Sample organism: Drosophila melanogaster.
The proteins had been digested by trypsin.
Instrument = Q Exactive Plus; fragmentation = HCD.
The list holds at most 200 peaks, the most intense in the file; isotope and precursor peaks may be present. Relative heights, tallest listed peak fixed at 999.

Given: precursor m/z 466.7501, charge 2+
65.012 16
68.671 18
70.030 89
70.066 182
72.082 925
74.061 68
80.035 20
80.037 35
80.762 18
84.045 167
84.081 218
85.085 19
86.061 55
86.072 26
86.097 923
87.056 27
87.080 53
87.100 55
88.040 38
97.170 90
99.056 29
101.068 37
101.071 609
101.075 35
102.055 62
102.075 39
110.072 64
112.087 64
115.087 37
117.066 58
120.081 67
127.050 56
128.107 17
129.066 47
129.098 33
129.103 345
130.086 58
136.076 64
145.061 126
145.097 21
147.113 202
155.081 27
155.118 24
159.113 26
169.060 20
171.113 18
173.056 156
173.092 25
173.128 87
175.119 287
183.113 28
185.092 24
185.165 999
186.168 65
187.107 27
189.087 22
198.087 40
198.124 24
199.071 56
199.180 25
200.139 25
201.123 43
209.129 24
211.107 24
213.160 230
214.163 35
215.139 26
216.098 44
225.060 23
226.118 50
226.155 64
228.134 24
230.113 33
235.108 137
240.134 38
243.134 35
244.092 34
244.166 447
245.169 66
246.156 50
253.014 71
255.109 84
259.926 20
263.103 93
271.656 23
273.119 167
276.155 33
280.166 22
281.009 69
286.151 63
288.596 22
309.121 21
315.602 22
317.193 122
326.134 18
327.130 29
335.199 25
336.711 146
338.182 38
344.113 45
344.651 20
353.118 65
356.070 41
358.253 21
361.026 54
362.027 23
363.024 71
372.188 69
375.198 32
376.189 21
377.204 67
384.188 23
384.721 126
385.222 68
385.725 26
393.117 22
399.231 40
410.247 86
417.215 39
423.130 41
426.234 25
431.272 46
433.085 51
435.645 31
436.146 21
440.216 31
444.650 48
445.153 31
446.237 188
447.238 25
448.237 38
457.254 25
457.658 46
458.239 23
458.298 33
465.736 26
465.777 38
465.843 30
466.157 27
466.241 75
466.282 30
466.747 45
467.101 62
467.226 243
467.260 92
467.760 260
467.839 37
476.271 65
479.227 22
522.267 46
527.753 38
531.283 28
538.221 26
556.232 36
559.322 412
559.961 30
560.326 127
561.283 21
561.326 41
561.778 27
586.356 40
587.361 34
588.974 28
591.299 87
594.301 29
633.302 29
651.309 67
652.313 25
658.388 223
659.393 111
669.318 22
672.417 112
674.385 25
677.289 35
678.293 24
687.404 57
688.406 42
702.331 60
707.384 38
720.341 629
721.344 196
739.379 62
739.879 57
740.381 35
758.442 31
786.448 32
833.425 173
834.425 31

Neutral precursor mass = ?
Applying (m/z − 1.00728) × 2 yields 931.486 Da.

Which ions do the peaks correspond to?
y1	147.113
y2	276.155
y3	377.204
y4	476.271
y5	591.299
y6	720.341
y7	833.425
y7^2+	417.215
b2	213.160
y1-H2O	129.103
y1-NH3	130.086
y6-H2O	702.331
a2	185.165
precursor-NH3^2+	458.239
precursor^2+	466.747
imm V	72.082
imm T	74.061
imm E-H2O	84.045
imm K-NH3	84.081
imm L/I	86.097
imm D	88.040
imm E	102.055
imm K-NH3 M+1	85.085
imm L/I M+1	87.100
a2 M+1	186.168
b2 M+1	214.163
y6 M+1	721.344
y7 M+1	834.425

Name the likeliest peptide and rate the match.
1. VIEDVTEK	near certain, 99%